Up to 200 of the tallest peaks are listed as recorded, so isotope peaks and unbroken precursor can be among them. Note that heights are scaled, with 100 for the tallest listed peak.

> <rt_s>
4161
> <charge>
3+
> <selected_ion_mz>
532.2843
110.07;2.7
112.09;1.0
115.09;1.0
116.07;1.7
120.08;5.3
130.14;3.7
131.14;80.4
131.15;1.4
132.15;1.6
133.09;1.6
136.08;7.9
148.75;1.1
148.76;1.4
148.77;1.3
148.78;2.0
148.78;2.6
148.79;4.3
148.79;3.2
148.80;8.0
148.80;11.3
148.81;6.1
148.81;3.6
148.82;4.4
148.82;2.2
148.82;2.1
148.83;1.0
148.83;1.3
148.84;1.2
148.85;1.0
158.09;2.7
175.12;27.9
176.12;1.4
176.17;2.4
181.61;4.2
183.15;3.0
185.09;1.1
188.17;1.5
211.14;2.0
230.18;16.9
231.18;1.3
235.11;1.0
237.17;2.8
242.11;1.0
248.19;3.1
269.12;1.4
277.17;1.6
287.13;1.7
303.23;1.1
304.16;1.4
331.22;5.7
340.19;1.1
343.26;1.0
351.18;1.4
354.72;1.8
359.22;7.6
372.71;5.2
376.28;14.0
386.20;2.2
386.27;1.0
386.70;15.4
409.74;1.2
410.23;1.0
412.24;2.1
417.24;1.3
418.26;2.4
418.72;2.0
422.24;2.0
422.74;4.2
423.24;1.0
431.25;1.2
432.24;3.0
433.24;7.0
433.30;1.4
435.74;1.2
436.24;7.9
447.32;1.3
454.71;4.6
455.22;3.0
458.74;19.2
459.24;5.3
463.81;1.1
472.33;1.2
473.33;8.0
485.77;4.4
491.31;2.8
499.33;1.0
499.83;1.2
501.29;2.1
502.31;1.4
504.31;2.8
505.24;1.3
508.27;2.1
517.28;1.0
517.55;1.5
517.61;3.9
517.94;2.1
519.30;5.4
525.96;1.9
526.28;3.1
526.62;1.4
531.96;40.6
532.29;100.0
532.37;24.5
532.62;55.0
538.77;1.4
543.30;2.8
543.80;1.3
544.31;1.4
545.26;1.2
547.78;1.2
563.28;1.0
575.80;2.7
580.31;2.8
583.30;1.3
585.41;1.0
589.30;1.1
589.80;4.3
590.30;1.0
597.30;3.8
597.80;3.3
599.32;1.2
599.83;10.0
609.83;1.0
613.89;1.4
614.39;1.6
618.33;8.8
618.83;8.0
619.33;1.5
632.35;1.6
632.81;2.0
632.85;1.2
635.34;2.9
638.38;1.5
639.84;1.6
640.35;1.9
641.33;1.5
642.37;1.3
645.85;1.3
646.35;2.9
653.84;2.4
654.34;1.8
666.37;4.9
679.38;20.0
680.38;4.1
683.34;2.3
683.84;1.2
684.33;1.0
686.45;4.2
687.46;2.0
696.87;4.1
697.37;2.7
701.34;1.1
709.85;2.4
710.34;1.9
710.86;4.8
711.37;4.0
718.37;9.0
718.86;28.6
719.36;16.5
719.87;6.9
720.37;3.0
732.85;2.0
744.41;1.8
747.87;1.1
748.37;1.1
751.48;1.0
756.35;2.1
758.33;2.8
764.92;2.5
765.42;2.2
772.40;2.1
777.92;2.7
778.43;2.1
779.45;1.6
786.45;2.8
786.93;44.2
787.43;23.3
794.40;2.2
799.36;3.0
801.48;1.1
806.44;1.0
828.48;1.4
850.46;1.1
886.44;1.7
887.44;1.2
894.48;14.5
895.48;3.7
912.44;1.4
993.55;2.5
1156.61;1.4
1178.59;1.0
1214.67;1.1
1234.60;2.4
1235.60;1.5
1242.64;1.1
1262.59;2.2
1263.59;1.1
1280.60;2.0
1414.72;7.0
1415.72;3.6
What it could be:
* [+229.1629]-TSTFLDVYIER, carrying a sodium ion in place of a proton (+21.982 Da) at an undetermined site: probable
Species: Escherichia coli
Labelled peaks:
- 112.09: imm(R-NH3)
- 120.08: imm(F)
- 130.14: tag reporter
- 131.14: tag reporter
- 131.15: tag reporter
- 132.15: tag reporter isotope
- 136.08: imm(Y)
- 158.09: y1-NH3
- 175.12: y1
- 176.12: y1 isotope
- 287.13: y2-NH3
- 303.23: a1
- 304.16: y2
- 331.22: b1
- 417.24: y3
- 418.26: b2
- 491.31: a3
- 501.29: b3-H2O
- 519.30: b3
- 526.28: p-H2O+++
- 526.62: p-H2O+++ isotope
- 532.29: p+++
- 532.62: p+++ isotope
- 538.77: y8++
- 563.28: y4-NH3
- 580.31: y4
- 589.30: y9++
- 632.81: y10++
- 638.38: a4
- 666.37: b4
- 679.38: y5
- 680.38: y5 isotope
- 779.45: b5
- 799.36: y6-NH3
- 912.44: y7-NH3
- 1178.59: b8

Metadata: The sample analysed here came from Escherichia coli. Experimental condition: strain: DH5-alpha; material: cell lysate digest; medium: LB broth. The proteins had been digested by trypsin. The instrument was Orbitrap Fusion, and the fragmentation method was HCD.